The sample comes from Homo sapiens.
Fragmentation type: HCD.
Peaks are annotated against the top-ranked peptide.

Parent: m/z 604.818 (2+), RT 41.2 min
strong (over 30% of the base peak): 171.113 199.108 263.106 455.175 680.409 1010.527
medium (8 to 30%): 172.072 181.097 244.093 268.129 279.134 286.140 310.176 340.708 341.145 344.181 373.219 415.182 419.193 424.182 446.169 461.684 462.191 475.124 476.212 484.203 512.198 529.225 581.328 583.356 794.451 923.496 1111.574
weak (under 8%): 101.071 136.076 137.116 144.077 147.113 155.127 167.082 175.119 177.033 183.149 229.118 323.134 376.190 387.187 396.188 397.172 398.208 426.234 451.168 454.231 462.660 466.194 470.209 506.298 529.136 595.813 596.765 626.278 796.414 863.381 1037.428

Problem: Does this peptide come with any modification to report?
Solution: Nope.

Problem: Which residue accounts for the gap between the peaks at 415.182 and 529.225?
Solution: The step is 114.043; asparagine (N) has residue mass 114.043 and matches it.

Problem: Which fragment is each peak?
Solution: y1 at 175.119, y3 at 373.219, y5 at 583.356, y6 at 680.409, y6^2+ at 340.708, y7 at 794.451, y8 at 923.496, y9 at 1010.527, y10 at 1111.574, b2 at 199.108, b3 at 286.140, b4 at 415.182, b5 at 529.225, b6 at 626.278, b2-18 at 181.097, b3-18 at 268.129, b4-18 at 397.172, b5-17 at 512.198, a2 at 171.113, a4 at 387.187, prec-18^2+ at 595.813, internal-EN at 244.093, internal-ENP-18 at 323.134, internal-ENP at 341.145, internal-PPLPT at 506.298

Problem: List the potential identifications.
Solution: PTSENPPLPTR
Assignment confidence: 99%

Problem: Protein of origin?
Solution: TRAF2 and NCK-interacting protein kinase (TNIK, Q9UKE5), residues 642 to 652.

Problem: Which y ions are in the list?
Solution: y1, y3, y5, y6, y7, y8, y9 and y10.